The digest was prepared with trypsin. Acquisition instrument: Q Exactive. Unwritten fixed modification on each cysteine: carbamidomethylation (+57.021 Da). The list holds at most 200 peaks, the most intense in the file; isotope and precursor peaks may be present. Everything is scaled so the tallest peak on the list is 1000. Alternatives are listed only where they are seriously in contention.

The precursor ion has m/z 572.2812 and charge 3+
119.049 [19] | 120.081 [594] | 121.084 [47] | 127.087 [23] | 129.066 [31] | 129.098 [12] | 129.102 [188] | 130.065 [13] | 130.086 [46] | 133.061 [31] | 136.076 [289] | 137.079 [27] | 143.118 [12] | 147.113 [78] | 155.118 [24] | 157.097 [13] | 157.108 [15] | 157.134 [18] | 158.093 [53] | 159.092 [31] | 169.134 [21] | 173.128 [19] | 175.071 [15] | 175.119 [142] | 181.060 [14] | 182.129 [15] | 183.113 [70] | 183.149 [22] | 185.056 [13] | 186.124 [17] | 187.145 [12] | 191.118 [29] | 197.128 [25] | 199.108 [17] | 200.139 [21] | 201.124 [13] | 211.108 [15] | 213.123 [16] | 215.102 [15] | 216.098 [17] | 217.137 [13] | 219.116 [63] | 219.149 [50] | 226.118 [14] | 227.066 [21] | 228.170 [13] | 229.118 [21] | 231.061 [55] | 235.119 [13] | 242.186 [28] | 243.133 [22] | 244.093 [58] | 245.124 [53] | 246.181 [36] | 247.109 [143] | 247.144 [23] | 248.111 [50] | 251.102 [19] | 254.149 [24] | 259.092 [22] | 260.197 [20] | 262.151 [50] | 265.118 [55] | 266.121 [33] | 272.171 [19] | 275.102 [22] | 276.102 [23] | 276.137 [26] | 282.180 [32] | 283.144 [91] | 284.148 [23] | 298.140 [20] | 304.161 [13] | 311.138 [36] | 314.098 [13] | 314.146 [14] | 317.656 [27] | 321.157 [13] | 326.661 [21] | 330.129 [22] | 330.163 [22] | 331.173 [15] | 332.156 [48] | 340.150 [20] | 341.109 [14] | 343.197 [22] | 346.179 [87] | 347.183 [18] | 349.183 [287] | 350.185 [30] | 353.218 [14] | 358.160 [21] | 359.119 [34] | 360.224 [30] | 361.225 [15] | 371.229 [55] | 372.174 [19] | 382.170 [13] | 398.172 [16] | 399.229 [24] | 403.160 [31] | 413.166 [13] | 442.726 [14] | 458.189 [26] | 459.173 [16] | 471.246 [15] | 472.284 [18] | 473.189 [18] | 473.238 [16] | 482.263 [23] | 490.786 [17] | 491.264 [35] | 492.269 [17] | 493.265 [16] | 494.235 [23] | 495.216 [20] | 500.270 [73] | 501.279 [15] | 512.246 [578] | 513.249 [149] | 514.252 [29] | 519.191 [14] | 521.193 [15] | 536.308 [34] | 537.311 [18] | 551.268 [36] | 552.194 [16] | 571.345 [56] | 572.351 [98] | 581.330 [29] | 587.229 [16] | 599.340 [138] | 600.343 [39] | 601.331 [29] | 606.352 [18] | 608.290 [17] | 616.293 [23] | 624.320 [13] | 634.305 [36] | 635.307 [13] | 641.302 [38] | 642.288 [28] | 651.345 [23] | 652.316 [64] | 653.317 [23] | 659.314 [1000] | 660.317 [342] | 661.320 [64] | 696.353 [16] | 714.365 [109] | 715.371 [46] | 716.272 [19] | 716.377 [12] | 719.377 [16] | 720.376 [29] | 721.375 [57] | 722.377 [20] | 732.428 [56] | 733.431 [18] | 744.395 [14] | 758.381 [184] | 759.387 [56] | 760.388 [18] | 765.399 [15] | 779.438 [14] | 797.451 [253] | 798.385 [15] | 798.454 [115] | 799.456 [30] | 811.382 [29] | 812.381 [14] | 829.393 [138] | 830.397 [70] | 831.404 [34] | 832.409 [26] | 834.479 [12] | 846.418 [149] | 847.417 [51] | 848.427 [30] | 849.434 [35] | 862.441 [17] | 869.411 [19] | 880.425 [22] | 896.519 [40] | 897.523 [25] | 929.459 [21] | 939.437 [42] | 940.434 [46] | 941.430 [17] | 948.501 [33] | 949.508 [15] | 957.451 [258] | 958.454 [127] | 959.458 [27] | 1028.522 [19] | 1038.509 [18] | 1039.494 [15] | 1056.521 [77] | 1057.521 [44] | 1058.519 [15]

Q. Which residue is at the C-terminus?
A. That is arginine (R).

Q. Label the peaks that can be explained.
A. y1 175.119; y2 262.151; y3 349.183; y4 512.246; y5 659.314; y5^2 330.163; y6 758.381; y10^2 608.290; b2 242.186; b3 371.229; b4 500.270; b5 599.340; b6 714.365; b7 829.393; b8 957.451; b9 1056.521; y1-H2O 157.108; y1-NH3 158.093; y2-NH3 245.124; y3-H2O 331.173; y3-NH3 332.156; y4-H2O 494.235; y4-NH3 495.216; y5-H2O 641.302; y5-NH3 642.288; y5-H2O^2 321.157; y7-NH3 869.411; b3-H2O 353.218; b4-H2O 482.263; b5-H2O 581.330; b6-H2O 696.353; b7-H2O 811.382; b8-H2O 939.437; b9-H2O 1038.509; b9-NH3 1039.494; a5 571.345; a8 929.459; a9 1028.522; SS internal 175.071; EV-CO internal 201.124; EV-H2O internal 211.108; VD internal 215.102; DQ-CO internal 216.098; VF-CO internal 219.149; EV internal 229.118; DD internal 231.061; LE internal 243.133; DQ internal 244.093; VF internal 247.144; YS internal 251.102; EE internal 259.092; FY-CO internal 283.144; FY internal 311.138; VDD internal 330.129; EEV-H2O internal 340.150; EEV internal 358.160; DDQ internal 359.119; LEE internal 372.174; FYS internal 398.172; VDDQ internal 458.189; EVDD internal 459.173; LEEV internal 471.246; EEVD internal 473.189; immonium F 120.081; immonium Y 136.076; immonium F M+1 121.084; immonium Y M+1 137.079; FY-CO internal M+1 284.148; y3 M+1 350.185; y4 M+1 513.249; y4 M+2 514.252; b5 M+1 600.343; y5 M+1 660.317; y5 M+2 661.320; b6 M+1 715.371; b6 M+2 716.377; y6 M+1 759.387; y6 M+2 760.388; b7-H2O M+1 812.381; b7 M+1 830.397; b7 M+2 831.404; b7 M+3 832.409; b8-H2O M+1 940.434; b8-H2O M+2 941.430; b8 M+1 958.454; b8 M+2 959.458; b9 M+1 1057.521; b9 M+2 1058.519

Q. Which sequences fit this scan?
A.
#1 KLEEVDDQVFYSSR (firm, 99%)

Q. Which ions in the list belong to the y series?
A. y1, y2, y3, y4, y5, y6 and y10.

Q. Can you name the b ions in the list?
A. b2, b3, b4, b5, b6, b7, b8 and b9.